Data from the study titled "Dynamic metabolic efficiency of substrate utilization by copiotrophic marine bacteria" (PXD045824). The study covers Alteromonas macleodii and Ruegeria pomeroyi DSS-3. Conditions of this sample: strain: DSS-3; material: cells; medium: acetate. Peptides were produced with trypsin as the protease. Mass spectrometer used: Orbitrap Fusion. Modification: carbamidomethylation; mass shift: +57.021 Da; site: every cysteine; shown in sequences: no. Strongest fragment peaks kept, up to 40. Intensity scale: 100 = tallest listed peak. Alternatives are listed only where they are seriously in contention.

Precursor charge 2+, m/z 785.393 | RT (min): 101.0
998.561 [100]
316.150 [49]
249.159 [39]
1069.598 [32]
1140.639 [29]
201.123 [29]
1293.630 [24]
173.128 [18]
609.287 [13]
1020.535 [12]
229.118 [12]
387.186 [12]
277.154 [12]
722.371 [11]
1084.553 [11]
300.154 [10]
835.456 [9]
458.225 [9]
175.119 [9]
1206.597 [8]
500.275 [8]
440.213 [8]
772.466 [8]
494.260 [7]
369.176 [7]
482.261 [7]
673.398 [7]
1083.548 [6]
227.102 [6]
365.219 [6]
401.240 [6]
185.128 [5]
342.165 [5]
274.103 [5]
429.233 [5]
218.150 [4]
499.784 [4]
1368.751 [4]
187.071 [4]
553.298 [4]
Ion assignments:
y2	218.150
y3	365.219
y4	494.260
y5	609.287
y6	722.371
y7	835.456
y8++	482.261
y9	1020.535
y11	1206.597
y12	1293.630
b2	277.154
y2-NH3	201.123
a2	249.159
int SGE	274.103
Putative peptide: IYSGEGQLIDEFAK
Assignment confidence: confident, 99%
Alternative assignments: nothing close
Mods: none; Calculated mass: 1568.7722 Da; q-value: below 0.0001; Source protein: Penicillin-binding protein 1A (mrca, Q5LQA6); Location: 55-68; Taxon: Ruegeria pomeroyi; Observed mass: 1568.771 Da